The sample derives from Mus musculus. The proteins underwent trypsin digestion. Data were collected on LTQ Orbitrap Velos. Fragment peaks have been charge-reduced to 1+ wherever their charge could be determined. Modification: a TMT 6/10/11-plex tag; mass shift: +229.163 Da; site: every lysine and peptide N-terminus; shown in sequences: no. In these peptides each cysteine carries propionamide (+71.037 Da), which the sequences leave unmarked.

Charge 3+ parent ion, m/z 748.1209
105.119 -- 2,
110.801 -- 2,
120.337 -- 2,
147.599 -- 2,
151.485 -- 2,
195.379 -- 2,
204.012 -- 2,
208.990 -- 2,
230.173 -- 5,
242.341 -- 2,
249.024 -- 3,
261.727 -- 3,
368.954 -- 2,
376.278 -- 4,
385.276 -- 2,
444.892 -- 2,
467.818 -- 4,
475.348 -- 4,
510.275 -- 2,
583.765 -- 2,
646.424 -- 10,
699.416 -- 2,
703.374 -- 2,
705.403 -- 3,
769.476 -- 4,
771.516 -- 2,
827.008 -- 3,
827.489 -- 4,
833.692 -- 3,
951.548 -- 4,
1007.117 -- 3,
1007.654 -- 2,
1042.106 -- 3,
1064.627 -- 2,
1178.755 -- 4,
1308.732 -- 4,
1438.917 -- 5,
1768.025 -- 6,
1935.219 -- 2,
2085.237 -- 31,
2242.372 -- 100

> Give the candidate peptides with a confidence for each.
{"SIFKPFIFVDDVK": 0.99}

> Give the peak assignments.
376.278 = y1+ | 475.348 = y2+ | 705.403 = y4+ | 951.548 = y6+ | 1064.627 = y7+ | 1308.732 = y9+ | 467.818 = b4++ | 1178.755 = b6+ | 646.424 = b7++ | 1438.917 = b8+ | 769.476 = b9++ | 827.008 = b10++ | 1768.025 = b11+ | 2242.372 = p+ | 230.173 = intact tag